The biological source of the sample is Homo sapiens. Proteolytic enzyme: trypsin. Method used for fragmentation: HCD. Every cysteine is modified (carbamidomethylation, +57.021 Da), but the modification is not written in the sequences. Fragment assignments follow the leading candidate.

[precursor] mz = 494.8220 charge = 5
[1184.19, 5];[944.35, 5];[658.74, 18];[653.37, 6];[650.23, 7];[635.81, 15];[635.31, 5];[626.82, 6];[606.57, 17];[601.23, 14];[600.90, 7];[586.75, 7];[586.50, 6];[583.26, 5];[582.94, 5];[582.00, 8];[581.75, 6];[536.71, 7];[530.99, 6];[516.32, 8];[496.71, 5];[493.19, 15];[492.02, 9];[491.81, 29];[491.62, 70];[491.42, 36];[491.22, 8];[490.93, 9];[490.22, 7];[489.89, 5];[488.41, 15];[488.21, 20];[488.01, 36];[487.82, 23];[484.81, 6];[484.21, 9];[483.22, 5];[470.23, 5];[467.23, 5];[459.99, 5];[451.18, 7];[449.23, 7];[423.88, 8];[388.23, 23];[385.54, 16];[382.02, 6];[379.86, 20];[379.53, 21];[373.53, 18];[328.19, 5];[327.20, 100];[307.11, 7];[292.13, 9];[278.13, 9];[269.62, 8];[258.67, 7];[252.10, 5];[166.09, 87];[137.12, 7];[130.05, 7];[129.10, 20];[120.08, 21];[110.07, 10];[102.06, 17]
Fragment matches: 388.23 (y_3), 516.32 (y_4), 258.67 (y_4^2), 653.37 (y_5), 327.20 (y_5^2), 449.23 (y_7^2), 385.54 (y_9^3), 635.31 (y_10^2), 423.88 (y_10^3), 583.26 (b_5), 292.13 (b_5^2), 493.19 (b_9^2), 536.71 (b_10^2), 601.23 (b_11^2), 658.74 (b_12^2), 606.57 (b_16^3), 650.23 (b_12-NH3^2), 491.22 (precursor-H2O^5), 491.42 (precursor-NH3^5), 102.06 (immonium E), 110.07 (immonium H), 491.62 (precursor-NH3^5 isotope)
Top candidate: KDDSHSAEDSEDEKEDHKNVR
How sure: 0.90
PTMs: none | Monoisotopic mass: 2469.0640 Da | Precursor error: +3.9 ppm | Intensity explained: 44% | Bond coverage: 9 of 20 | Protein match: Nuclear ubiquitous casein and cyclin-dependent kinase substrate 1 (NUCKS1, Q9H1E3) | Organism: Homo sapiens | Precursor neutral mass: 2469.074 Da